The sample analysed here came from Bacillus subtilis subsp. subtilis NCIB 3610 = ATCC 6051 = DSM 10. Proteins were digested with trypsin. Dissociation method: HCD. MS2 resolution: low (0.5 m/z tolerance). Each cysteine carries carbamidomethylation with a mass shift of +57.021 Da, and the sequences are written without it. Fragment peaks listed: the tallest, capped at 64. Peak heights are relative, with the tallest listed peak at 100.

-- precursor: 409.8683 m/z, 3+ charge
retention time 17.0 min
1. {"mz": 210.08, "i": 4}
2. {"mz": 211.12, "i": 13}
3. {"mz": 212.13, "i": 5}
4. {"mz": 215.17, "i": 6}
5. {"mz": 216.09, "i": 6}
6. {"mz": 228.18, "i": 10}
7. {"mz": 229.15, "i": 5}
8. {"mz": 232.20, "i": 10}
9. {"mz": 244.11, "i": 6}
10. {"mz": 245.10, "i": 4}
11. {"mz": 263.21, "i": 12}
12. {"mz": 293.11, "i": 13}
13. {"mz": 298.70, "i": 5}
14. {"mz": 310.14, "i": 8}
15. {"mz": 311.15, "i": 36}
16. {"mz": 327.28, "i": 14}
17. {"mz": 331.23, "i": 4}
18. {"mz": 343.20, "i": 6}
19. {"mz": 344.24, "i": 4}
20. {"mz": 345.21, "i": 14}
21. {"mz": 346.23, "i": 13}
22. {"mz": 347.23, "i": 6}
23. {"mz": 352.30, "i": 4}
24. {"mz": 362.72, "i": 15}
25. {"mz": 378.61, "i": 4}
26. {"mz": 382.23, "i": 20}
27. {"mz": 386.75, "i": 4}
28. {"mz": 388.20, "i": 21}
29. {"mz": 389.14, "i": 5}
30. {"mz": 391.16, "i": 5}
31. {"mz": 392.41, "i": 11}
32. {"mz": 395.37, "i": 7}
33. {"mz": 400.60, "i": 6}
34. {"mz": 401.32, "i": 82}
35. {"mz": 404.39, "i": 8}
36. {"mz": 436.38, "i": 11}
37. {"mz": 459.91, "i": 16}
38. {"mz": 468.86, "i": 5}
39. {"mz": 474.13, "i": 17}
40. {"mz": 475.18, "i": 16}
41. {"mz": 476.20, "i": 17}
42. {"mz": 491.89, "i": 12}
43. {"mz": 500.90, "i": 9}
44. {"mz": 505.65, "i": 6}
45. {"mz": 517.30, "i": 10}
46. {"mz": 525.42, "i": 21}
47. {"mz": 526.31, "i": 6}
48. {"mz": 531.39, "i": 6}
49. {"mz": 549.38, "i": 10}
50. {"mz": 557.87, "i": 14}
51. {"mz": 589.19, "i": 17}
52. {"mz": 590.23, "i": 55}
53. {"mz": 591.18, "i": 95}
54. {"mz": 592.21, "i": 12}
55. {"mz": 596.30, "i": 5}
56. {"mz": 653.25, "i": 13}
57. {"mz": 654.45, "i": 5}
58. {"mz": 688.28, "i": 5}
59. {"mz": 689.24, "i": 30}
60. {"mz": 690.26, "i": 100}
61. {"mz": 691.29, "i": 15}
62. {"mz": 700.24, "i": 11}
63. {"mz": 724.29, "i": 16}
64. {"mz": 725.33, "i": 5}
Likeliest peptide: LNEM(+15.99)AGAHGVGR (confidence 0.99)
Modified residues: oxidation on M4; Formula: C49H82N18O17S; Precursor error: +0.4 ppm; Matched intensity: 23%; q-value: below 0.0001; Protein: Argininosuccinate synthase (argG, O34347); Position in protein: 244-255; Observed mass: 1226.583 Da; Order not shown by the fragments: G11-R12
Interpreted peaks: b2-H2O+ at 210.08, b2-NH3+ at 211.12, b2+ at 228.18, y2+ at 232.20, y5++ at 263.21, y6++ at 298.70, y7++ at 327.28, y3+ at 331.23, y8++ at 362.72, y4+ at 388.20, y4+ isotope at 389.14, y9++ at 436.38, y10++ at 500.90, y5+ at 525.42, y5+ isotope at 526.31, y11++ at 557.87, y6+ at 596.30, y7+ at 653.25, y7+ isotope at 654.45, y8+ at 724.29, y8+ isotope at 725.33